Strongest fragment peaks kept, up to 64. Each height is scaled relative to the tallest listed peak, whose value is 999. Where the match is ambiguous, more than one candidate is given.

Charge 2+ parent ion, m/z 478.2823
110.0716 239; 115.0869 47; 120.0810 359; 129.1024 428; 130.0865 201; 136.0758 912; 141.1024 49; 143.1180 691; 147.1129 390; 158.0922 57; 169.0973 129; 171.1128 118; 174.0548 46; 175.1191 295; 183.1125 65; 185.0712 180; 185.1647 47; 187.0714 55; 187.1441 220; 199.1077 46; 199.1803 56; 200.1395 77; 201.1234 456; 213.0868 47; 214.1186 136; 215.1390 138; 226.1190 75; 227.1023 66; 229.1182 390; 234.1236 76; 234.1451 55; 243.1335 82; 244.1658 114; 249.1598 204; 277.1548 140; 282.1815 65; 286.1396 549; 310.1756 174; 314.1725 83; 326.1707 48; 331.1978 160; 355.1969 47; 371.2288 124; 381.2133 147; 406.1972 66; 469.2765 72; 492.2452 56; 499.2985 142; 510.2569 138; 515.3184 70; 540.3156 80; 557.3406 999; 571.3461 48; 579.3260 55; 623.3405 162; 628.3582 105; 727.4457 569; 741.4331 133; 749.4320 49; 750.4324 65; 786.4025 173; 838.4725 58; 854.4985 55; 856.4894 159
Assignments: 175.1191 is y1 | 557.3406 is y5 | 727.4457 is y7 | 856.4894 is y8 | 229.1182 is b2 | 286.1396 is b3 | 158.0922 is y1-NH3 | 540.3156 is y5-NH3 | 838.4725 is y8-H2O | 381.2133 is b4-H2O | 201.1234 is a2 | 469.2765 is prec-H2O++ | 282.1815 is internal LPA
Best candidate: VEGLPALTR - secure, 99%
Calculated monoisotopic mass: 954.5498 Da | Mass error: +0.2 ppm | Explained intensity: 34% | Measured neutral mass: 954.550 Da | Residues the ladder does not order: P5-T8

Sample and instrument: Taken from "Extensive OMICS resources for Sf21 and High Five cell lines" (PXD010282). Species listed for the study: Spodoptera frugiperda and Trichoplusia ni. The proteins underwent trypsin digestion. Peaks come from MaxQuant's processed lists, in which most multiply charged fragments are given as 1+.